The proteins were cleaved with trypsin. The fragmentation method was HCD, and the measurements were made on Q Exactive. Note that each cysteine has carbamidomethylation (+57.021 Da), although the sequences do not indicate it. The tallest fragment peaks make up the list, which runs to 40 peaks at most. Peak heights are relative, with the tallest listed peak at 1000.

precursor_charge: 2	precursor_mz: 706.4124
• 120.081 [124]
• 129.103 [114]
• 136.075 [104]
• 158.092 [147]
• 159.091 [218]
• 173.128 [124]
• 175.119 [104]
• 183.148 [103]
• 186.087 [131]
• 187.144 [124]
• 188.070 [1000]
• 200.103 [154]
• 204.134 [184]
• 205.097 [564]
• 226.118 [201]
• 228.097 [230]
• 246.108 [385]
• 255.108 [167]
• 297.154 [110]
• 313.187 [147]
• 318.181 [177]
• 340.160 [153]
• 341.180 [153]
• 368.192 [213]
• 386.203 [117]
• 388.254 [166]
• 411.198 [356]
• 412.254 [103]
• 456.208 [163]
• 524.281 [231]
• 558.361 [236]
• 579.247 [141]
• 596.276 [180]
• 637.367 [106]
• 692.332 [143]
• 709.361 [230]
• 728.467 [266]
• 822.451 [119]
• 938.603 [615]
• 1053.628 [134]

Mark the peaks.
204.134 y2 | 388.254 y4 | 558.361 y6 | 728.467 y8 | 938.603 y10 | 1053.628 y11 | 246.108 b3 | 129.103 y1-H2O | 228.097 b3-H2O | 341.180 b4-H2O | 456.208 b5-H2O

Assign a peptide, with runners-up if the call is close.
SGTLDPLGIGIALGK
Match probability: 99%
Not ruled out: -

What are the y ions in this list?
y2, y4, y6, y8, y10 and y11.

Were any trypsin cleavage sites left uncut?
Zero.

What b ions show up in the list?
b3.